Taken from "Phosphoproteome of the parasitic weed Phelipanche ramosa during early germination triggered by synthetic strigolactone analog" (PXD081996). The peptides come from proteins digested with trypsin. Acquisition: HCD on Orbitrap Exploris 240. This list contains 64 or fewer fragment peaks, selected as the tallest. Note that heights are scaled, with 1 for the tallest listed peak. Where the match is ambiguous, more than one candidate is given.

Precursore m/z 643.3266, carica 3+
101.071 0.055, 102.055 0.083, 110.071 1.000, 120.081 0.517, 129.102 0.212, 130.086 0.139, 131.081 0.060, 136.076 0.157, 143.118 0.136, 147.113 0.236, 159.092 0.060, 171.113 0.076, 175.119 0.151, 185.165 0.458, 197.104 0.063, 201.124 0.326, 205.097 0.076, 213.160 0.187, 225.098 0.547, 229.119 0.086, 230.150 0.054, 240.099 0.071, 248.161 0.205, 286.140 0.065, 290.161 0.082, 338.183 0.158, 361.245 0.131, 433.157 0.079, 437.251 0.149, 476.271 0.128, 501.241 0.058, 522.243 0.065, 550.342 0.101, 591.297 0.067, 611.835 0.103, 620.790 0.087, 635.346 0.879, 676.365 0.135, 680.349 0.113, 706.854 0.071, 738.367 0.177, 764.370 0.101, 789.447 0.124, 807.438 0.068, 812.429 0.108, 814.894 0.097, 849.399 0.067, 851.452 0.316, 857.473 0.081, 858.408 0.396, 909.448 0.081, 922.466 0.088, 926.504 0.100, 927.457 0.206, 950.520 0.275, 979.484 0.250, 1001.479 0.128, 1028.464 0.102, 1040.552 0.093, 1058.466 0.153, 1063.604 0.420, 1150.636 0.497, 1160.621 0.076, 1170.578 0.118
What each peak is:
175.12: y1
676.37: y6
789.45: y7
926.50: y8
1170.58: y10
706.85: y12++
102.06: imm(E)
110.07: imm(H)
Shortlist:
1) ALTTEEIDQ[Deamidated]HLTAISER, 75%
Precursor neutral mass: 1926.958 Da